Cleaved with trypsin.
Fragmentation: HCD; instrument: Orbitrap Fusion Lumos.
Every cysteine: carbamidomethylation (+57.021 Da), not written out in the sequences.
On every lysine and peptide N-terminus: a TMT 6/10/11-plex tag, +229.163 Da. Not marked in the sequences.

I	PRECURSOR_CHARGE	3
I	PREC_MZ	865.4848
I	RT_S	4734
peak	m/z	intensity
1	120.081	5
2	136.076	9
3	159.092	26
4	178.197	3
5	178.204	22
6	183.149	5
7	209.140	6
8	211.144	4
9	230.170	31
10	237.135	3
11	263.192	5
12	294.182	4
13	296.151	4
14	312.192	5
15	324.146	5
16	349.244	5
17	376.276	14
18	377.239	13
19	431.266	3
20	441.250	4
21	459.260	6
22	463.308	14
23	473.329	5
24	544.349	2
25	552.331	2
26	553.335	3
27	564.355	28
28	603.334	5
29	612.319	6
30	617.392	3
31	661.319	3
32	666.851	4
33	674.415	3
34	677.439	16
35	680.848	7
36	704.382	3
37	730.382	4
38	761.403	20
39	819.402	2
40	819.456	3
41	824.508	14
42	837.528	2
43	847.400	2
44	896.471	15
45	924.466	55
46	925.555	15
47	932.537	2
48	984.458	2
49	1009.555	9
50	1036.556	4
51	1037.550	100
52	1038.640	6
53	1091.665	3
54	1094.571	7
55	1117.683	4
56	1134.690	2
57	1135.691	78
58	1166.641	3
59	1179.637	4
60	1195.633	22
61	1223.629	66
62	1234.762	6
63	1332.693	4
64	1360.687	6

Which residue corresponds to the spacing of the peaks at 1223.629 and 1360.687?
A difference of 137.058 is observed; it matches histidine (H), residue mass 137.059.

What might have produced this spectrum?
FPETGYLWHVPLTFITSK
How sure: 99%

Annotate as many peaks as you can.
1037.55 b7, 1135.69 y8, 1223.63 b8, 924.47 b6, 230.17 intact tag, 564.36 y3, 159.09 imm(W), 1195.63 a8, 761.40 b5, 677.44 y4, 925.56 y6, 896.47 a6, 376.28 y1, 824.51 y5, 463.31 y2, 377.24 b1, 136.08 imm(Y), 1009.56 a7, 680.85 b9^2+, 1360.69 b9, 209.14 internal HV-28, 1234.76 y9, 1038.64 y7, 459.26 internal PLTF, 312.19 internal PLT, 120.08 imm(F), 603.33 b3, 324.15 internal WH, 183.15 internal PL-28, 349.24 a1, 211.14 internal PL, 1117.68 y8-18, 730.38 b10^2+, 294.18 internal PLT-18, 1332.69 a9, 296.15 internal WH-28, 704.38 b4, 237.14 internal HV, 661.32 internal PETGYL

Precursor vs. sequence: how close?
With a calculated m/z of 865.4856, the error comes to -0.9 ppm.

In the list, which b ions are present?
b1, b3, b4, b5, b6, b7, b8, b9 and b10.

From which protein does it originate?
Endoplasmic reticulum aminopeptidase 1 (Erap1, Q9EQH2), residues 545 to 562.

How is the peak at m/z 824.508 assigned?
Peak at m/z 824.508, assigned y5: the last 5 residues (FITSK), charge 1+.